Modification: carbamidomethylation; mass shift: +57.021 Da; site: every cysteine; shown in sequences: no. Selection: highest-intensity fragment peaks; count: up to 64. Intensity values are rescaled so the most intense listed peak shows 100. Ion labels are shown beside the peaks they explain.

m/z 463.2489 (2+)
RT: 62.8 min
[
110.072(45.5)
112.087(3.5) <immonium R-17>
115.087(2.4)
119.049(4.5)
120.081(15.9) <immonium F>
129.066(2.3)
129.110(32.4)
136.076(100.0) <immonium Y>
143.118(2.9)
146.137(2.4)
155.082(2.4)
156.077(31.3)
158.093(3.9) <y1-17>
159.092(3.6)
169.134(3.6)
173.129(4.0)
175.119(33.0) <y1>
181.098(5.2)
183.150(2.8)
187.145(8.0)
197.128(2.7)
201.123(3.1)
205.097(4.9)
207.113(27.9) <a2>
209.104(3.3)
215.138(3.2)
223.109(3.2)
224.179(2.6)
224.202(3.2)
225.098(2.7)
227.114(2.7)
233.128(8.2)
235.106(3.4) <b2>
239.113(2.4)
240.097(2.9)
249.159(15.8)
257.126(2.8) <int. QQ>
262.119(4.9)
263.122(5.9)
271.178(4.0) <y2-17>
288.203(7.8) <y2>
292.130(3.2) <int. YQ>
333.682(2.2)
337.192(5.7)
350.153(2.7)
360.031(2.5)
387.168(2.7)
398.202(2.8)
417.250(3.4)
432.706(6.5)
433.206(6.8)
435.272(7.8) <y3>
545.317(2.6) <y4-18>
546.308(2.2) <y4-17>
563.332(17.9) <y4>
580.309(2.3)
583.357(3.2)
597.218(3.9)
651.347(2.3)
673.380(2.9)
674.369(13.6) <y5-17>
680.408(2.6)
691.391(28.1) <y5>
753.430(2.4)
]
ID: AYQQFLR
Reliability: near certain
Also possible: none in contention
PTMs: none | Elemental formula: C43H64N12O11 | Error: +1.6 ppm | Explained intensity: 50% | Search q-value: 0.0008

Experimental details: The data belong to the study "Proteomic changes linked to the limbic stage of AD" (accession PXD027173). Taxonomy: Homo sapiens. Experimental condition: material: brain tissue, entorhinal cortex; clinical group: Alzheimer's disease (Braak stage III-IV); extract: NAS-d3 chemical acetylation, unenriched peptides (global proteome and acetylome). The peptides come from proteins digested with trypsin. The spectra come from Q Exactive HF, and fragmentation was by HCD.